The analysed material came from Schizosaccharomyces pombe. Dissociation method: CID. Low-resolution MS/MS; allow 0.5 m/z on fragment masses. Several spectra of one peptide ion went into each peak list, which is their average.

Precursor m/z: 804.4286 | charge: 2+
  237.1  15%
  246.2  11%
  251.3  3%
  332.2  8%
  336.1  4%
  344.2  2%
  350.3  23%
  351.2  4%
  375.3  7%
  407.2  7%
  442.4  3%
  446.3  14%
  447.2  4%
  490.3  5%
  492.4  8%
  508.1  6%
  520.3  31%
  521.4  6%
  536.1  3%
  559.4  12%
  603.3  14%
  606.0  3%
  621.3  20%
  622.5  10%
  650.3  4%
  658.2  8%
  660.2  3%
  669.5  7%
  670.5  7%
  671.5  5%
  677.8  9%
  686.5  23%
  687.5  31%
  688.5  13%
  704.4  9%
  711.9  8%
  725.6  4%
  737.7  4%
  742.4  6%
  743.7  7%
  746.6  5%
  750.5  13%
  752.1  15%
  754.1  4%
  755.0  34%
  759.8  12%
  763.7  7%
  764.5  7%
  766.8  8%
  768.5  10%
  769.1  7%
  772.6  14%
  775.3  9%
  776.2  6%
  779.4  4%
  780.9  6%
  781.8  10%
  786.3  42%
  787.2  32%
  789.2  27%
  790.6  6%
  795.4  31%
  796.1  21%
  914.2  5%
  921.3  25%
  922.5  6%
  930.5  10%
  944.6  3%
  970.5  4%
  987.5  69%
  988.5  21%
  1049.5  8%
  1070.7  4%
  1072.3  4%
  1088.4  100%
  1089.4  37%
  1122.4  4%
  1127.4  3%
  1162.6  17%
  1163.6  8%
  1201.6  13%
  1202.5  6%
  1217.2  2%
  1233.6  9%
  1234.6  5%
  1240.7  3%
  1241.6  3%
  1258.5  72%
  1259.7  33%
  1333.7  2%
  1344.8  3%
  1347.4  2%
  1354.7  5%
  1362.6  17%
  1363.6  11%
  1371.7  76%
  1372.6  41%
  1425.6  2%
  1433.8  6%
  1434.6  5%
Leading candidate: VHLGITGQDQIAEAR [0.99]
PTMs: none; Formula: C68H114N22O23; Calculated mass: 1606.8427 Da; Bonds covered: 13 of 14; Protein match: ATP phosphoribosyltransferase (his1, P40373); Order taken from the database: Q8-D9
Assignments: 237.1: b2, 246.2: y2, 332.2: b3-H2O, 350.3: b3, 351.2: b3 iso1, 375.3: y3, 407.2: b4, 446.3: y4, 447.2: y4 iso1, 492.4: a5, 520.3: b5, 521.4: b5 iso1, 559.4: y5, 603.3: b6-H2O, 621.3: b6, 686.5: y13(2+), 687.5: y6, 688.5: y6 iso1, 755.0: y14(2+), 795.4: precursor-H2O(2+), 921.3: b9, 930.5: y8, 970.5: y9-NH3, 987.5: y9, 988.5: y9 iso1, 1049.5: b10, 1088.4: y10, 1089.4: y10 iso1, 1162.6: b11, 1163.6: b11 iso1, 1201.6: y11, 1202.5: y11 iso1, 1233.6: b12, 1234.6: b12 iso1, 1240.7: y12-H2O, 1241.6: y12-NH3, 1258.5: y12, 1259.7: y12 iso1, 1344.8: b13-H2O, 1354.7: y13-NH3, 1362.6: b13, 1363.6: b13 iso1, 1371.7: y13, 1372.6: y13 iso1, 1433.8: b14